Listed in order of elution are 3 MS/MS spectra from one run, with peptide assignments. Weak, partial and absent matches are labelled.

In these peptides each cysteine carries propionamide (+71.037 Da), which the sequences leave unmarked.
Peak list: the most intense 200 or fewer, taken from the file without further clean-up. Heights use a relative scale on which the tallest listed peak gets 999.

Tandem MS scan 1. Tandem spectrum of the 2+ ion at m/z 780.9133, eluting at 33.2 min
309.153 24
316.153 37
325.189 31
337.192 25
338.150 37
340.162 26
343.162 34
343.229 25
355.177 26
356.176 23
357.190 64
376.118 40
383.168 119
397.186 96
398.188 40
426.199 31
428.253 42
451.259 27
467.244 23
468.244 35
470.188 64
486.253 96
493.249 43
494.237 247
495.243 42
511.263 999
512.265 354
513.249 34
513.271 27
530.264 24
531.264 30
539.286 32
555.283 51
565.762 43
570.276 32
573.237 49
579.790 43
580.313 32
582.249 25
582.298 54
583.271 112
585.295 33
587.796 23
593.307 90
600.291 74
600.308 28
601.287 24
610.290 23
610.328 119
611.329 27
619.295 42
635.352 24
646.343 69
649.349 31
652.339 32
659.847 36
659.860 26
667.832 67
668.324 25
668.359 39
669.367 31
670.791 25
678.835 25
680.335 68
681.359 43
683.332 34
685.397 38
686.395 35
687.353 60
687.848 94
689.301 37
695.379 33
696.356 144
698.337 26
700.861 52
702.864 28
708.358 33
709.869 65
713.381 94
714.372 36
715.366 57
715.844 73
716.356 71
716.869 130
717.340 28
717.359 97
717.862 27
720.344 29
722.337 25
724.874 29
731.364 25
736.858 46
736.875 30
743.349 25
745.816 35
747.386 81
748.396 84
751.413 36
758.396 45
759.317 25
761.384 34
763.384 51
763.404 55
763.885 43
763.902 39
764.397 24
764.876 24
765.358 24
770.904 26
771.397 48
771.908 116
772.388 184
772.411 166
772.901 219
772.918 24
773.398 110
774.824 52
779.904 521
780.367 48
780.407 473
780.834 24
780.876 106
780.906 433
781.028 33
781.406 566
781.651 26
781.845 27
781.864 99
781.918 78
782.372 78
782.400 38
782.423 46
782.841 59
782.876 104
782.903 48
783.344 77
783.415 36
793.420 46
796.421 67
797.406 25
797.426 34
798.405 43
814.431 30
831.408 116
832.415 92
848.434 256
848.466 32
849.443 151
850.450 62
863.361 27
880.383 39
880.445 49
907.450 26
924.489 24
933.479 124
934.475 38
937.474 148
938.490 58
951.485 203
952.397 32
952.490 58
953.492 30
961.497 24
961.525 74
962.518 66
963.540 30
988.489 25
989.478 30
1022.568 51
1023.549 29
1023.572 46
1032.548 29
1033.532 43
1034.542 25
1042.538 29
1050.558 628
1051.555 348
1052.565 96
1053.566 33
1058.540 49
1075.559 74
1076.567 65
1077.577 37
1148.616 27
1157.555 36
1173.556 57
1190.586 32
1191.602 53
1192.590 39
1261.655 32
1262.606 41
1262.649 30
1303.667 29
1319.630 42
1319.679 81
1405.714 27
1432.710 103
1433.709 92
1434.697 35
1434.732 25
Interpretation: no reliable match

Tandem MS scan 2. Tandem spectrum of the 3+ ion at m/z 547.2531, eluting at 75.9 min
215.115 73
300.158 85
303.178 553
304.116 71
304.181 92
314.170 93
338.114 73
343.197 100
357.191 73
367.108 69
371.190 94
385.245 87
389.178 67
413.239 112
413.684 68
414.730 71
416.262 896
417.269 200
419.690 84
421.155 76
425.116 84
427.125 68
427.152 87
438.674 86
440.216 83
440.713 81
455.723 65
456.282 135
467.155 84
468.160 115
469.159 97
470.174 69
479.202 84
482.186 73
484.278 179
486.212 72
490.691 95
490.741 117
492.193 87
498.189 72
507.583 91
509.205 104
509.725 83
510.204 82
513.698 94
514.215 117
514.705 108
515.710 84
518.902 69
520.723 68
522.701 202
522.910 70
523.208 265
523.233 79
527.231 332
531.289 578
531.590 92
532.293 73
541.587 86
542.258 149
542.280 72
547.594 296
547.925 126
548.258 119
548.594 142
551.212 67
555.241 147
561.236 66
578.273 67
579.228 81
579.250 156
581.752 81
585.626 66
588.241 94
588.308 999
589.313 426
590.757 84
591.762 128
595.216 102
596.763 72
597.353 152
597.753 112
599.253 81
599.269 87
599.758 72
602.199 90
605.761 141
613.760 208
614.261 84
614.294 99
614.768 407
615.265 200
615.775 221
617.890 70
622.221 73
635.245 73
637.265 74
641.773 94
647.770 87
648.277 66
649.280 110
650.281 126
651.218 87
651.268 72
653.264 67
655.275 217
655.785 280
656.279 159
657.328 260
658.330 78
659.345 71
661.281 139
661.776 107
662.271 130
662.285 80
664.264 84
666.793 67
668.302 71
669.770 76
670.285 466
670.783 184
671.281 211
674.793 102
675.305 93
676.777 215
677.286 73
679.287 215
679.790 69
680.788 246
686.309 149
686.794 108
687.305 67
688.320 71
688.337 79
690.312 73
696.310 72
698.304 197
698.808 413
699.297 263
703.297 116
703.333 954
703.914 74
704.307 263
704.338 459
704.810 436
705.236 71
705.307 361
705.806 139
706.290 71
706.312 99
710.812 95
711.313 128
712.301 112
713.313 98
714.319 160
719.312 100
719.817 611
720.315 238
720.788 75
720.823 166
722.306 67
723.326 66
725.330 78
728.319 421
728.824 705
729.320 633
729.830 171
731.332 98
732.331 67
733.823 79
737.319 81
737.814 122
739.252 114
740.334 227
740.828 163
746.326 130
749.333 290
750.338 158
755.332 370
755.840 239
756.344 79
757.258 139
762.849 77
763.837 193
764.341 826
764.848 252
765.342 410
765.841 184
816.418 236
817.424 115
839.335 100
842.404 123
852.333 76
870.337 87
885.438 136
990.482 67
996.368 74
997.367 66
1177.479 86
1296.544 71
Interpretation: no confident match

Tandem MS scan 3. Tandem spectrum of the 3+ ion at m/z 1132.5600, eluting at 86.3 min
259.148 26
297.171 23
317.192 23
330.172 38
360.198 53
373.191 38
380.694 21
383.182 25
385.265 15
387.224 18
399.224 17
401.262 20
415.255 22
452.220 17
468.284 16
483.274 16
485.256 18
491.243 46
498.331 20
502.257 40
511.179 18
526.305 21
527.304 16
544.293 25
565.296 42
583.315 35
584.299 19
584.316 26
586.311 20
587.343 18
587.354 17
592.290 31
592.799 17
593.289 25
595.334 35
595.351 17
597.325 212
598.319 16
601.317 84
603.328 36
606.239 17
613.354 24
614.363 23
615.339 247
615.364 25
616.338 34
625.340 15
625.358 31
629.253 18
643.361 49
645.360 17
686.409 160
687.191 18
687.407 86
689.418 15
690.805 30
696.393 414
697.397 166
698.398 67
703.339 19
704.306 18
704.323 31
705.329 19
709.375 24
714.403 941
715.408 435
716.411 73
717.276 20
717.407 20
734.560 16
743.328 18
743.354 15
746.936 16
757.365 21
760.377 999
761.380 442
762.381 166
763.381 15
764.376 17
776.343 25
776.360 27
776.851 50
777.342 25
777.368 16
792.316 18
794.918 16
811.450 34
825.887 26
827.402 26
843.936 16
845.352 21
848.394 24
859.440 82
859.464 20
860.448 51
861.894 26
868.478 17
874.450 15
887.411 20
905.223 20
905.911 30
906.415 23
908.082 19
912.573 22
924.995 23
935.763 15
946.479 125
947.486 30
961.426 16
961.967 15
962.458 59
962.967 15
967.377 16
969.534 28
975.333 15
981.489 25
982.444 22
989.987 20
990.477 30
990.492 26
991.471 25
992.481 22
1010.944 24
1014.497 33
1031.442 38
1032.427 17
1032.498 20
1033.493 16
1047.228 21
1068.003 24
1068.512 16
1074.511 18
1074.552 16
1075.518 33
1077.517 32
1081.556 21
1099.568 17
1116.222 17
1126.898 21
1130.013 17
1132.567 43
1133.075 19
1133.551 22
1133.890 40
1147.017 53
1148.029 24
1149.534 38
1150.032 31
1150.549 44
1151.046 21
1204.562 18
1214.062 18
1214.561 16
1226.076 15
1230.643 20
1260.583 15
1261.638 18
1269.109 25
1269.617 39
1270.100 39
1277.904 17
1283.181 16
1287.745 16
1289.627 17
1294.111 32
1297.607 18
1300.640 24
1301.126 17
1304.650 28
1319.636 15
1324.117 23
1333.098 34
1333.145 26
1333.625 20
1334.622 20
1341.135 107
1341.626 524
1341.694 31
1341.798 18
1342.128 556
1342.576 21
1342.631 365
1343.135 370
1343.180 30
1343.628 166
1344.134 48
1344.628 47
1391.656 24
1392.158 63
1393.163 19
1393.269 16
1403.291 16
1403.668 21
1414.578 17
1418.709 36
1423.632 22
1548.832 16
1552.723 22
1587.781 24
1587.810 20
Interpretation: ATLTDLVPGTEYGVGISAVM[Oxidation]NSQQ[Deamidated]SVPATMNAR [leaning, 75%]; else ATLTDLVPGTEYGVGISAVM[Oxidation]N[Deamidated]SQQSVPATMNAR [doubtful, 15%]
Too few site-determining ions to place the modification firmly.
Protein: Tenascin-R (TNR, Q92752)
Location: 651-683
Taxon: Homo sapiens
Peak identities (best match): y3 (360.198), y7++ (380.694), b4 (387.224), y4 (491.243), b5 (502.257), a6 (587.343), y5 (592.290), y5 iso1 (593.289), b6-H2O (597.325), b6 (615.339), b6 iso1 (616.338), a7 (686.409), a7 iso1 (687.407), b7-H2O (696.393), b7-H2O iso1 (697.397), b7-H2O iso2 (698.398), b7 (714.403), b7 iso1 (715.408), b7 iso2 (716.411), y7-NH3 (743.354), y7 (760.377), y7 iso1 (761.380), y7 iso2 (762.381), y7 iso3 (763.381), y14++ (776.343), b8 (811.450), y15++ (825.887), y8 (859.440), y8 iso1 (860.448), b9 (868.478), y9 (946.479), y9 iso1 (947.486), b10 (969.534), y19++ (989.987), y19++ iso1 (990.492), y21++ (1068.003), y21++ iso1 (1068.512), y10 (1075.518), precursor-NH3+++ (1126.898), y22++ (1149.534), y22++ iso1 (1150.032), y23++ (1214.062), y23++ iso1 (1214.561), b12 (1261.638), b13-H2O (1300.640), y26-NH3++ (1333.098), y26++ (1341.626), y26++ iso1 (1342.128), y26++ iso2 (1342.631), y26++ iso3 (1343.135), b16 (1587.810)

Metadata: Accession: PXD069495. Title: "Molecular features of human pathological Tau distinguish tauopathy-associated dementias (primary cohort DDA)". The sample was obtained from Homo sapiens. Experimental condition: material: cerebral cortex; clinical group: chronic traumatic encephalopathy; extract: sarkosyl-insoluble fraction. Cleavage enzyme: trypsin. Recorded on timsTOF Pro.